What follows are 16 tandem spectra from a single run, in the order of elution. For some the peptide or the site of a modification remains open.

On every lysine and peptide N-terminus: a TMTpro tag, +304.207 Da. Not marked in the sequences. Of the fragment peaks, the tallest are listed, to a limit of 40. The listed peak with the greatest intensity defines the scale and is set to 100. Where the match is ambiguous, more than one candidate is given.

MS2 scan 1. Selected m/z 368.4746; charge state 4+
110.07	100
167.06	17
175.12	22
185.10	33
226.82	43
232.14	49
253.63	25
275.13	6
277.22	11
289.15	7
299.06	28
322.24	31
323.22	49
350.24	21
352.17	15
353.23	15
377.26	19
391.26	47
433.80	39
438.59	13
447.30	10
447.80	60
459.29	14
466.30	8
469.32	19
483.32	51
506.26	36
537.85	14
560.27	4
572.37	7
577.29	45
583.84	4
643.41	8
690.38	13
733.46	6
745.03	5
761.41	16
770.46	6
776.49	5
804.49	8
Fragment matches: 175.12: y(1), 506.26: y(4), 253.63: y(4)++, 483.32: b(3)++
Candidate peptides:
1. KLDETTR [70%]

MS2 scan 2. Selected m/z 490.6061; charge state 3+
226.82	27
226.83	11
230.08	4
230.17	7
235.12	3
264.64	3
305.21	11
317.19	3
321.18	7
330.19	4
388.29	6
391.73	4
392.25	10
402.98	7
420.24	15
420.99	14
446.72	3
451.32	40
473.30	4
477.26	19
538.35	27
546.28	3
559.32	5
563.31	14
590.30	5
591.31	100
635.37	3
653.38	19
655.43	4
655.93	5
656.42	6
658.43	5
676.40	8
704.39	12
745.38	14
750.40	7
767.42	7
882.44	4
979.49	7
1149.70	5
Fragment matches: 317.19: y(3), 559.32: y(5), 745.38: y(7), 882.44: y(8), 979.49: y(9), 392.25: b(1), 391.73: b(5)++, 473.30: b(2)-H2O, 305.21: intact tag
Candidate peptides:
1. SVPHGEIEAAR [90%]
Chemical formula: C57[13C]7H105N17[15N]2O20; Bond coverage: 7 of 10

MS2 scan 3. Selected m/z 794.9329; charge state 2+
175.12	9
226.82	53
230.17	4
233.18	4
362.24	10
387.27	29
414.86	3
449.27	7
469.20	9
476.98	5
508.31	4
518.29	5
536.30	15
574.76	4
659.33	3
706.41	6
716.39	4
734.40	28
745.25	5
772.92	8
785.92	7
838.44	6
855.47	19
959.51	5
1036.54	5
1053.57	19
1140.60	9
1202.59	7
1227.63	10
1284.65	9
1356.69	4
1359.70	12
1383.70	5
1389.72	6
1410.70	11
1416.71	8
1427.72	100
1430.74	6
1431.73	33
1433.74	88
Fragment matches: 175.12: y(1), 387.27: y(3), 855.47: y(7), 1053.57: y(9), 1140.60: y(10), 1227.63: y(11), 362.24: b(1), 449.27: b(2), 536.30: b(3), 734.40: b(5), 959.51: b(7), 1202.59: b(9), 838.44: y(7)-NH3, 1036.54: y(9)-NH3, 518.29: b(3)-H2O, 716.39: b(5)-H2O, 508.31: a(3), 706.41: a(5), 785.92: parent-H2O++, 469.20: internal-PQQD
Candidate peptides:
1. GSSPTPQQDLVR [99%]
Chemical formula: C61[13C]7H114N18[15N]2O23; Bond coverage: 7 of 11

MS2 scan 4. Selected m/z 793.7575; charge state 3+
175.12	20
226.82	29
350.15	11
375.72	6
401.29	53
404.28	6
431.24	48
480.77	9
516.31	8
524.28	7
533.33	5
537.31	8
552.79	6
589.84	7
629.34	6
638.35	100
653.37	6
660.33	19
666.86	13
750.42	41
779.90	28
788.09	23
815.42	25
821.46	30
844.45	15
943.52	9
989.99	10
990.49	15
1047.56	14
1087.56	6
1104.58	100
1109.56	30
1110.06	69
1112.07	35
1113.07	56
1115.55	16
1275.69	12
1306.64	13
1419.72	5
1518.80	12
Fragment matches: 175.12: y(1), 401.29: y(3), 516.31: y(4), 653.37: y(5), 750.42: y(6), 375.72: y(6)++, 821.46: y(7), 1047.56: y(9), 524.28: y(9)++, 1104.58: y(10), 552.79: y(10)++, 1306.64: y(12), 1419.72: y(13), 1518.80: y(14), 404.28: b(1), 533.33: b(2), 431.24: b(5)++, 480.77: b(6)++, 537.31: b(7)++, 1275.69: b(9), 638.35: b(9)++, 666.86: b(10)++, 779.90: b(12)++, 815.42: b(13)++, 989.99: b(16)++, 1087.56: y(10)-NH3, 844.45: b(5)-NH3, 943.52: b(6)-NH3, 629.34: b(9)-H2O++, 788.09: parent-NH3+++, 350.15: internal-PHD, 990.49: b(16)++ isotope
Candidate peptides:
1. VERGDVISDGPEAPHDILR [99%]
Chemical formula: C96[13C]7H168N28[15N]2O34; Bond coverage: 13 of 18

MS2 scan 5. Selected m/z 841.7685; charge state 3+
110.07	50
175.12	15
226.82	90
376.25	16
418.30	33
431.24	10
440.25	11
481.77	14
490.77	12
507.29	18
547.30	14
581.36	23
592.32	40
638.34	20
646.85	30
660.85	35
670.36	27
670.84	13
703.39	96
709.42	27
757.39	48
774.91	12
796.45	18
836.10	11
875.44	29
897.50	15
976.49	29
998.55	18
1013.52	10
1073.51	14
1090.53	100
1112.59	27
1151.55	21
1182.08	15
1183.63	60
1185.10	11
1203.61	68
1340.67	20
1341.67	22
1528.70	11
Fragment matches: 175.12: y(1), 547.30: y(5), 703.39: y(7), 875.44: y(9), 976.49: y(10), 1090.53: y(11), 1203.61: y(12), 1340.67: y(13), 670.84: y(13)++, 418.30: b(1), 581.36: b(2), 709.42: b(3), 796.45: b(4), 897.50: b(5), 998.55: b(6), 1112.59: b(7), 1183.63: b(8), 660.85: b(9)++, 1073.51: y(11)-NH3, 836.10: parent-NH3+++, 110.07: imm(H), 1341.67: y(13) isotope
Candidate peptides:
1. IYQSTTNAHINTGDGVGMAIR [50%]
2. IYQSTTNAHINTGDGVGMALR [50%]
Mass alone cannot separate the I and L versions.

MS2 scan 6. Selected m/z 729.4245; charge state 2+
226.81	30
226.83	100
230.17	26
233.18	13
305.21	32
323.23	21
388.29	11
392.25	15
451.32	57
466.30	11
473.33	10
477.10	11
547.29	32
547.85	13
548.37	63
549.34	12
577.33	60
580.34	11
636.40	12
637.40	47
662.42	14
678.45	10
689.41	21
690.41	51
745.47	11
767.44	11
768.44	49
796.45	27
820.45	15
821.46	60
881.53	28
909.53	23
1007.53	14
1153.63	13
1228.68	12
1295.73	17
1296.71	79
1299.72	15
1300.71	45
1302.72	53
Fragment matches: 451.32: y(1), 637.40: y(2), 768.44: y(3), 881.53: y(4), 392.25: b(1), 577.33: b(3), 690.41: b(4), 821.46: b(5), 1007.53: b(6), 549.34: a(3), 662.42: a(4), 305.21: intact tag
Candidate peptides:
1. SGQIMWK [99%]
Chemical formula: C54[13C]14H110N12[15N]4O16S; Bond coverage: 5 of 6

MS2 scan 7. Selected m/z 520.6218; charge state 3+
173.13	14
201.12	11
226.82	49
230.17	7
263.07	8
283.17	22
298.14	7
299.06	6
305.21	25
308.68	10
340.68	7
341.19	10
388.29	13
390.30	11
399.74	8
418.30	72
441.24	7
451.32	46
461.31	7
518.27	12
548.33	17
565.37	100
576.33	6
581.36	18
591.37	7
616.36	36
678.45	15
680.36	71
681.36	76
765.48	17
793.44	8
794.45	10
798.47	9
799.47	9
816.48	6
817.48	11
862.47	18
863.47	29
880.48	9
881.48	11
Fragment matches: 518.27: y(4), 418.30: b(1), 581.36: b(2), 390.30: a(1), 305.21: intact tag
Candidate peptides:
1. LYLNSFNQTR [90%]
Chemical formula: C64[13C]7H111N17[15N]2O20; Bond coverage: 3 of 9

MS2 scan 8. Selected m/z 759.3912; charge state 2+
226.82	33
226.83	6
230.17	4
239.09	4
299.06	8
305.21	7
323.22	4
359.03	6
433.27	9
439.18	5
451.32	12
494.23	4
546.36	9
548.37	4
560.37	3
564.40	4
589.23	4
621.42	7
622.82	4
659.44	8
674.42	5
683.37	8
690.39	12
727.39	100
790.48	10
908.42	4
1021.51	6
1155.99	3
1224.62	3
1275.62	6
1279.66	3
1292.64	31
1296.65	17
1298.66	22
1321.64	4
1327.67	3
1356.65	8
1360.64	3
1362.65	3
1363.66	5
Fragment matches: 494.23: y(4), 433.27: b(1), 546.36: b(2), 659.44: b(3), 790.48: b(4), 908.42: y(8)-CH4SO, 1021.51: y(9)-CH4SO, 727.39: parent-CH4SO++, 305.21: intact tag
Candidate peptides:
1. QLLMM[Oxidation]SGFDR [85%]
Chemical formula: C59[13C]7H109N15[15N]2O19S2; Bond coverage: 5 of 9

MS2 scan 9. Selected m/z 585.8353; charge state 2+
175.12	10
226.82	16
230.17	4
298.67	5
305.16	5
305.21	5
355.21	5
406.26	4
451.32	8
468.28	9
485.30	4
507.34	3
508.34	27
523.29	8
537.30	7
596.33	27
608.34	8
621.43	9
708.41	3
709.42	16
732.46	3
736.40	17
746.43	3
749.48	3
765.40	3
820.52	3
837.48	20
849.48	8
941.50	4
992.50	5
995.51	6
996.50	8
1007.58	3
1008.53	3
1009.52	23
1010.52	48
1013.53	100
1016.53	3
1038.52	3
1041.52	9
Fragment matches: 175.12: y(1), 765.40: y(6), 406.26: b(1), 537.30: b(2), 608.34: b(3), 736.40: b(4), 849.48: b(5), 305.16: y(2)-NH3, 305.21: intact tag
Candidate peptides:
1. TMAQLFR [90%]
Chemical formula: C46[13C]7H88N12[15N]2O13S; Bond coverage: 6 of 6
Probably co-isolated: YQLQVAQLGK (3+), giving 451.32: y(1), 508.34: y(2), 596.33: b(2), 621.43: y(3), 709.42: b(3), 749.48: y(4), 820.52: y(5), 837.48: b(4), 1007.58: b(6)

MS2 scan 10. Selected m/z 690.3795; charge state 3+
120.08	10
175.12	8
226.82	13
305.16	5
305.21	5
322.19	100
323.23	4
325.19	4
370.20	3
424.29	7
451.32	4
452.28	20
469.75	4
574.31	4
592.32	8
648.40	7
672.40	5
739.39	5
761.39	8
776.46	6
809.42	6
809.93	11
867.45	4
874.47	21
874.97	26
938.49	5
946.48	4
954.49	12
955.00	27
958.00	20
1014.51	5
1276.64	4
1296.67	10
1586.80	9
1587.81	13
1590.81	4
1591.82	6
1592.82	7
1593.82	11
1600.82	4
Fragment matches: 175.12: y(1), 322.19: y(2), 761.39: y(6), 809.42: y(13)++, 452.28: b(1), 648.40: b(3), 776.46: b(4), 874.47: b(12)++, 305.16: y(2)-NH3, 1014.51: y(8)-NH3, 1276.64: y(10)-NH3, 1600.82: y(13)-NH3, 424.29: a(1), 325.19: internal-PVQ, 120.08: imm(F), 305.21: intact tag, 809.93: y(13)++ isotope, 874.97: b(12)++ isotope
Candidate peptides:
1. FPVQYVNRPNLDFR [90%]
Chemical formula: C90[13C]7H146N24[15N]2O24; Bond coverage: 6 of 13

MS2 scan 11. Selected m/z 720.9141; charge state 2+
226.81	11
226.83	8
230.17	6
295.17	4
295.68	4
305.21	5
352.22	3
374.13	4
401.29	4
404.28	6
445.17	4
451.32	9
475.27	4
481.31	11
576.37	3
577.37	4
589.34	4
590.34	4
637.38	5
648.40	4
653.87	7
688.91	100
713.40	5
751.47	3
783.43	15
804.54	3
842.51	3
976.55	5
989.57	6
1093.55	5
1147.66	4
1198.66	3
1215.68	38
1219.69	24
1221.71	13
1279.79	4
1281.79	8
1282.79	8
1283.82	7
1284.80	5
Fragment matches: 401.29: y(3), 842.51: y(7), 989.57: y(8), 783.43: b(4), 648.40: b(3)-CH4SO, 976.55: b(6)-CH4SO, 688.91: parent-CH4SO++, 305.21: intact tag
Candidate peptides:
1. M[Oxidation]FLAQEIIR [90%]
Chemical formula: C59[13C]7H110N14[15N]2O17S; Bond coverage: 4 of 8

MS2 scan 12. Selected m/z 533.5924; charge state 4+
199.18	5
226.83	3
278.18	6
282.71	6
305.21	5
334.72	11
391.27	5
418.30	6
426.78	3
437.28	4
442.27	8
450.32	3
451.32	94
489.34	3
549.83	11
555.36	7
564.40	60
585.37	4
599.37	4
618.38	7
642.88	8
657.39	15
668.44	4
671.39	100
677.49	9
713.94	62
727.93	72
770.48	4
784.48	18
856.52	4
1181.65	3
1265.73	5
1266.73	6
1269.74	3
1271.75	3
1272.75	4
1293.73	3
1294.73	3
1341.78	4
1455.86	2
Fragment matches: 451.32: y(1), 564.40: y(2), 282.71: y(2)++, 677.49: y(3), 418.30: b(1), 489.34: b(2), 618.38: b(3), 437.28: b(5)++, 549.83: b(7)++, 599.37: b(8)++, 642.88: b(9)++, 1341.78: b(10), 671.39: b(10)++, 727.93: b(11)++, 784.48: b(12)++, 856.52: b(5)-NH3, 305.21: intact tag
Candidate peptides:
1. IAEVRPQVSGIILK [99%]
Chemical formula: C85[13C]14H173N21[15N]4O25; Bond coverage: 11 of 13

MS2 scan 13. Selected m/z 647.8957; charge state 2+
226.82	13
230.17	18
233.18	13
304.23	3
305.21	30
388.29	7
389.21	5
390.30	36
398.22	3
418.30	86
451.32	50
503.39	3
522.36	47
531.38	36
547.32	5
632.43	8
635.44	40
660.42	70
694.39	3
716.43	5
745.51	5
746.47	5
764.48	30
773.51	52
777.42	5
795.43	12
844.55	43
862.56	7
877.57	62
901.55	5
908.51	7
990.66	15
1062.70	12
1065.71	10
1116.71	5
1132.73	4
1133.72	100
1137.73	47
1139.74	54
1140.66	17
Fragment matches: 547.32: b(3), 694.39: b(4), 795.43: b(5), 908.51: b(6), 777.42: b(5)-H2O, 305.21: intact tag
Candidate peptides:
1. GNAFTLVLR [90%]
Chemical formula: C53[13C]7H100N14[15N]2O15; Bond coverage: 4 of 8

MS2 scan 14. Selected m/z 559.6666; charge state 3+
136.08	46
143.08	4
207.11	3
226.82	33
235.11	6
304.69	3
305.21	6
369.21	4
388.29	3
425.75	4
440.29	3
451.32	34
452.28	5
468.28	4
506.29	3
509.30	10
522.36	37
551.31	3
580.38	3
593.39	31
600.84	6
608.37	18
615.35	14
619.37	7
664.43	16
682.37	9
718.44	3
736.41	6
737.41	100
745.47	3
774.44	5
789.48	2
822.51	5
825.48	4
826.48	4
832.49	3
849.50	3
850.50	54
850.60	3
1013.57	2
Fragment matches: 451.32: y(1), 522.36: y(2), 593.39: y(3), 664.43: y(4), 452.28: b(1), 509.30: b(2), 608.37: b(3), 737.41: b(4), 850.50: b(5), 832.49: b(5)-H2O, 580.38: a(3), 822.51: a(5), 143.08: internal-AA, 207.11: internal-YA-CO, 235.11: internal-YA, 136.08: imm(Y), 305.21: intact tag
Candidate peptides:
1. FGVEIYAAAK [99%]
Chemical formula: C67[13C]14H127N13[15N]4O20; Bond coverage: 9 of 9

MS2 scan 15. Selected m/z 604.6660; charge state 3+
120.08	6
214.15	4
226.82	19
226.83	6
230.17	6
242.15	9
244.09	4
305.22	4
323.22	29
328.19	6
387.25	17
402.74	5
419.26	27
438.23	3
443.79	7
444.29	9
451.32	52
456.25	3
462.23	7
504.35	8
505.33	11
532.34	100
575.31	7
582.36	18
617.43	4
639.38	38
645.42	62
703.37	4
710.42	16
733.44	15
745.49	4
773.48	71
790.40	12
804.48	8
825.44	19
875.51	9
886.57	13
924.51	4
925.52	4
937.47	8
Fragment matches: 462.23: y(4), 575.31: y(5), 703.37: y(6), 790.40: y(7), 937.47: y(8), 505.33: b(2), 733.44: b(4), 804.48: b(5), 875.51: b(6), 120.08: imm(F), 305.22: intact tag
Candidate peptides:
1. SLVEAAFSQLSAER [90%]
Chemical formula: C73[13C]7H131N19[15N]2O26; Bond coverage: 8 of 13

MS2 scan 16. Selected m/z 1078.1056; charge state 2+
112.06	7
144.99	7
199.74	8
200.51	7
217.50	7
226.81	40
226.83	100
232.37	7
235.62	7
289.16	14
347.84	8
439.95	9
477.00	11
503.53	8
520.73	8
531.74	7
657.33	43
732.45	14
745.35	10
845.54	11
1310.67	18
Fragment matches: 289.16: y(2), 657.33: y(6), 1310.67: y(13), 732.45: b(4), 845.54: b(5)
Candidate peptides:
1. NVLTIPLSALGDPVGDNR [60%]

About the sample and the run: Proteolytic enzyme: trypsin. Data were collected on Orbitrap Fusion Lumos.